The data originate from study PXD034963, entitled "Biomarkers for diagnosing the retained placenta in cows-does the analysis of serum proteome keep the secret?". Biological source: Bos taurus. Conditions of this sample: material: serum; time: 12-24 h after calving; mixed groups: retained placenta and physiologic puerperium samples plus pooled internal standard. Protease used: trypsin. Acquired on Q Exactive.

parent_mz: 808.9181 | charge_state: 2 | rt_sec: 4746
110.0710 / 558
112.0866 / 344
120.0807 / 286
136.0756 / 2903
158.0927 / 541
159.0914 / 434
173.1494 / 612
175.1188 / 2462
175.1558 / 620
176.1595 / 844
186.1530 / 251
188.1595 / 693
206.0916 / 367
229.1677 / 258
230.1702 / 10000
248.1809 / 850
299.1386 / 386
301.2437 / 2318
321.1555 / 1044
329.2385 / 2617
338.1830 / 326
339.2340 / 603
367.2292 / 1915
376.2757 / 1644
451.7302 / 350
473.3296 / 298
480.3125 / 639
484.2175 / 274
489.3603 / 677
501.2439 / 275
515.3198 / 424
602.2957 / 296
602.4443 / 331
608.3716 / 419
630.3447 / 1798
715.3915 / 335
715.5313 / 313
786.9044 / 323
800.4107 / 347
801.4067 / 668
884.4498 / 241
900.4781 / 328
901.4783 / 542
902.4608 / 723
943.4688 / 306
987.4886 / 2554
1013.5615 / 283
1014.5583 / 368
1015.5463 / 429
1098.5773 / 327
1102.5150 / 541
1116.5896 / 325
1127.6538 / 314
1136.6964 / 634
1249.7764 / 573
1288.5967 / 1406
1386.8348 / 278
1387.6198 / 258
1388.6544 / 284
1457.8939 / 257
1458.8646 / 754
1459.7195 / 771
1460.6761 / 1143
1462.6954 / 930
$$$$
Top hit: (tmt)-VWDGNTLTYYR
Conf.: high
Other contenders: none
Chemical formula: C72[13C]4H110N17[15N]O21; Calculated mass: 1615.8197 Da; Precursor error: +1.2 ppm; Explained intensity: 61%; Cleavages seen: 9 of 10; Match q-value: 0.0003; Protein match: Complement component C9 (C9, Q3MHN2); Neutral mass: 1615.822 Da; Order taken from the database: G4-N5
What each peak is: 175.1188 y1, 338.1830 y2, 501.2439 y3, 602.2957 y4, 987.4886 y8, 1102.5150 y9, 1288.5967 y10, 329.2385 b1, 515.3198 b2, 630.3447 b3, 801.4067 b5, 902.4608 b6, 1015.5463 b7, 1116.5896 b8, 158.0927 y1-NH3, 321.1555 y2-NH3, 484.2175 y3-NH3, 884.4498 b6-H2O, 1098.5773 b8-H2O, 301.2437 a1, 800.4107 prec-NH3++, 112.0866 immonium R-NH3, 136.0756 immonium Y, 159.0914 immonium W, 230.1702 tag ion
Looks chimeric with: (tmt)-HLGAYELLLK(tmt), 2+, precursor 808.00. Ions: 376.2757 y1, 480.3125 b2, 489.3603 y2, 602.4443 y3, 608.3716 b4, 715.5313 y4, 900.4781 b6, 1013.5615 b7